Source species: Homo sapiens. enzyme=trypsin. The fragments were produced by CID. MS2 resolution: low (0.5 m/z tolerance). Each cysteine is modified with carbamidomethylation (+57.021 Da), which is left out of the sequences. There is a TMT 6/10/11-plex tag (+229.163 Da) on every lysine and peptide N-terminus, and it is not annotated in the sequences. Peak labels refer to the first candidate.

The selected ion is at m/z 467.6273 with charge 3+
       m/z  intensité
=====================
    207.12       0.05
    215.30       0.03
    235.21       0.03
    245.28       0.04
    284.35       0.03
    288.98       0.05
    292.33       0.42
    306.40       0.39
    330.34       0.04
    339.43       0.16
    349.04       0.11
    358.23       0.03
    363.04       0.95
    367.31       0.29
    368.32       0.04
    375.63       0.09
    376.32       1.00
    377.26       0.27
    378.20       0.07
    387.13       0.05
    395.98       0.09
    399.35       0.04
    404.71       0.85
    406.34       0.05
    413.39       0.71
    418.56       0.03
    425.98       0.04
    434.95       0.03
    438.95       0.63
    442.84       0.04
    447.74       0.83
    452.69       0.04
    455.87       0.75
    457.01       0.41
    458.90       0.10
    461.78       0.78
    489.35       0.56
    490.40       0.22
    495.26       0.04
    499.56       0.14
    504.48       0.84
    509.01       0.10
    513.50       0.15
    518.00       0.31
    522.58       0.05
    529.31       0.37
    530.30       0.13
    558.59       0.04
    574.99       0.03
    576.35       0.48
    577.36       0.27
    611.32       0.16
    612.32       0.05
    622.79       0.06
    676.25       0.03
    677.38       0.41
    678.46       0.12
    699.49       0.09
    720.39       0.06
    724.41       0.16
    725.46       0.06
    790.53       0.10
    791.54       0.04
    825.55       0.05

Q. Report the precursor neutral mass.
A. 1399.860 Da, where the mass equals 3 times (m/z − 1.00728).

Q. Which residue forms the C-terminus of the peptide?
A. It is lysine (K).

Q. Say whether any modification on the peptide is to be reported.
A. No.

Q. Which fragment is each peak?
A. y1 (376.32) | y2 (489.35) | y3 (576.35) | y4 (677.38) | y4++ (339.43) | y5 (790.53) | y5++ (395.98) | y7++ (518.00) | b1 (367.31) | b3 (611.32) | b3++ (306.40) | b4 (724.41) | b4++ (363.04) | b5 (825.55) | b5++ (413.39) | b7++ (513.50) | y1-H2O (358.23) | y7-H2O++ (509.01) | b6-H2O++ (447.74) | prec-H2O+++ (461.78) | b1 isotope (368.32) | y1 isotope (377.26) | y2 isotope (490.40) | b3 isotope (612.32) | y4 isotope (678.46) | b4 isotope (725.46) | y5 isotope (791.54)

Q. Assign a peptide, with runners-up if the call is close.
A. HPFLTSLK (0.99)

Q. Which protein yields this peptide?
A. RAC-gamma serine/threonine-protein kinase (AKT3, Q9Y243), residues 205 to 212.

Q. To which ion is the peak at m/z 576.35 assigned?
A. m/z 576.35 = y3; the last 3 residues (SLK), charge 1+.

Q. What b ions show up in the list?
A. b1, b3, b4, b5 and b7.